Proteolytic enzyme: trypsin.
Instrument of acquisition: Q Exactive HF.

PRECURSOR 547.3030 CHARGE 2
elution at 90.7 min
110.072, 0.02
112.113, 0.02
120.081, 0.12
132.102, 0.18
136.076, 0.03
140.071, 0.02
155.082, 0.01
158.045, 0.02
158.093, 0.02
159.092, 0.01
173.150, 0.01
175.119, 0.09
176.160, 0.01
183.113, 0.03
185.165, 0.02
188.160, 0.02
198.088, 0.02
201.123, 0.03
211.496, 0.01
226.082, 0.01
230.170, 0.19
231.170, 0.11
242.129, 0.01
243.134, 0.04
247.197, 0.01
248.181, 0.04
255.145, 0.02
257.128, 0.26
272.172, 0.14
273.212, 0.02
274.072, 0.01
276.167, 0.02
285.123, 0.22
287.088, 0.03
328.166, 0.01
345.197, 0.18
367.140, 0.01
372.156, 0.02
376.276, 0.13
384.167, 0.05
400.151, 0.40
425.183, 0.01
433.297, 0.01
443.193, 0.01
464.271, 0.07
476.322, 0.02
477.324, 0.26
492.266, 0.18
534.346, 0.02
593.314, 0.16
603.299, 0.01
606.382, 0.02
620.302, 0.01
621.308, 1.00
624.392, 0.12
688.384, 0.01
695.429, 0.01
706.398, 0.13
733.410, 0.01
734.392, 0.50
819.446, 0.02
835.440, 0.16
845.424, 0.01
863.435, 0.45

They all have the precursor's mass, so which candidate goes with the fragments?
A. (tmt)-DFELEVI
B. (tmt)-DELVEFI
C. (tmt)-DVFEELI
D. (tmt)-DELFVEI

Chosen: A ((tmt)-DFELEVI). Match counts for b and y ions: 7 for A, 2 for B, 2 for C and 3 for D.

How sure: 99%
What each peak is: 120.081 [F immonium], 132.102 [y(1)], 230.170 [intact tag], 231.170 [y(2)], 243.134 [int(EL)], 345.197 [b(1)], 464.271 [a(2)], 492.266 [b(2)], 593.314 [a(3)], 603.299 [b(3)-H2O], 621.308 [b(3)], 706.398 [a(4)], 734.392 [b(4)], 835.440 [a(5)], 845.424 [b(5)-H2O], 863.435 [b(5)]